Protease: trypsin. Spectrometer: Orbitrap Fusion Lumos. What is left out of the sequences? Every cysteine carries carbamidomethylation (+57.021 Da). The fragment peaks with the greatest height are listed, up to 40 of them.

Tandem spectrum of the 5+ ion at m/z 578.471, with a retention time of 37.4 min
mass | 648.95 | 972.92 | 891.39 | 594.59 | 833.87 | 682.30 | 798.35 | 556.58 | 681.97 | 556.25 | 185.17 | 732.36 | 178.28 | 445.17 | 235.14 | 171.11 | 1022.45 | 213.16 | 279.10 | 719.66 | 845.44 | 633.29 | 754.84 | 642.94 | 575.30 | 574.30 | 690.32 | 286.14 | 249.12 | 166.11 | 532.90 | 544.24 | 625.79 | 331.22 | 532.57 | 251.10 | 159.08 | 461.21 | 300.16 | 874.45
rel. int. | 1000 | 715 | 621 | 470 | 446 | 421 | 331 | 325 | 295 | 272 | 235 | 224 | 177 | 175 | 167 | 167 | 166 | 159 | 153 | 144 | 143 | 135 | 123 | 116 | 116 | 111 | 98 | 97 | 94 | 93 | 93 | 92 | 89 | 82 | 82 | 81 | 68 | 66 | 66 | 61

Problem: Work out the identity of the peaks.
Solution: internal AS 159.08, y2(2+) 166.11, b2 171.11, internal VL-CO 185.17, internal VL 213.16, internal YD-CO 251.10, internal YD 279.10, internal DAV 286.14, b3 300.16, y2 331.22, y12(3+) 532.57, y12(3+) isotope 532.90, b5-H2O 544.24, y13(3+) 556.25, y13(3+) isotope 556.58, y14(3+) 594.59, y9(2+) 625.79, b6 633.29, y15(3+) 648.95, y16(3+) 681.97, y16(3+) isotope 682.30, y10(2+) 690.32, y17(3+) 719.66, b7 732.36, y11(2+) 754.84, y12(2+) 798.35, y13(2+) 833.87, b8 845.44, y14(2+) 891.39, y15(2+) 972.92, y16(2+) 1022.45

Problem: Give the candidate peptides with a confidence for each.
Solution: GIEFDAVLVYDASEEHYHTEHDRR - very high